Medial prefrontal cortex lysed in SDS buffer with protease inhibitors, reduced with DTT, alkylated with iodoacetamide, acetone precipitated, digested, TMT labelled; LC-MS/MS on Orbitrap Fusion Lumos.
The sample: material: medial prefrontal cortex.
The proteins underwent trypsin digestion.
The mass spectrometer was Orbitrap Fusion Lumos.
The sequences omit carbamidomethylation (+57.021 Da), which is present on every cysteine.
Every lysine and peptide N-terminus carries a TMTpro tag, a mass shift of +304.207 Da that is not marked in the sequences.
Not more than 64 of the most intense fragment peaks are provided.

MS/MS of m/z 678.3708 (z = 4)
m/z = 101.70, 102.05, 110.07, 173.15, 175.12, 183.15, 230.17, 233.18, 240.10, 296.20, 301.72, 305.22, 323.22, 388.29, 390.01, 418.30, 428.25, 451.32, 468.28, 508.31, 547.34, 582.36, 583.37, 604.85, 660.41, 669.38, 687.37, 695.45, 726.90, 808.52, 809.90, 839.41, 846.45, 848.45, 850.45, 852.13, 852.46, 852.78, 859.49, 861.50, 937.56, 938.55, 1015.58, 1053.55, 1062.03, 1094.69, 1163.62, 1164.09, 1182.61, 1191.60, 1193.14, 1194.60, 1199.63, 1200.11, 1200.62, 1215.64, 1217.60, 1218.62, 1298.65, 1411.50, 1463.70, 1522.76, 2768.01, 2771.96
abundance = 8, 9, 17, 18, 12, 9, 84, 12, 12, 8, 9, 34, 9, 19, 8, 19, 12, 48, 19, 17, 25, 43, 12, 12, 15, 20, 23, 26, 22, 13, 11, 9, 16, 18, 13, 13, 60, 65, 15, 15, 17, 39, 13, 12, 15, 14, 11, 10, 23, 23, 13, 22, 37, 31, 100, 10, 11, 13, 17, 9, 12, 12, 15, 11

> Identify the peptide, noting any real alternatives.
YKDQDDEDRELIMK
Match probability: 0.99

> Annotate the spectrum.
451.32 [y1], 582.36 [y2], 695.45 [y3], 808.52 [y4], 937.56 [y5], 547.34 [y6²⁺], 604.85 [y7²⁺], 669.38 [y8²⁺], 726.90 [y9²⁺], 848.45 [y11²⁺], 468.28 [b1], 508.31 [b3²⁺], 687.37 [b6²⁺], 839.41 [y11-H2O²⁺], 102.05 [Imm-E], 305.22 [cleaved tag]

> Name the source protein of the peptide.
Ribosome quality control complex subunit NEMF (Nemf, Q8CCP0), residues 872 to 885.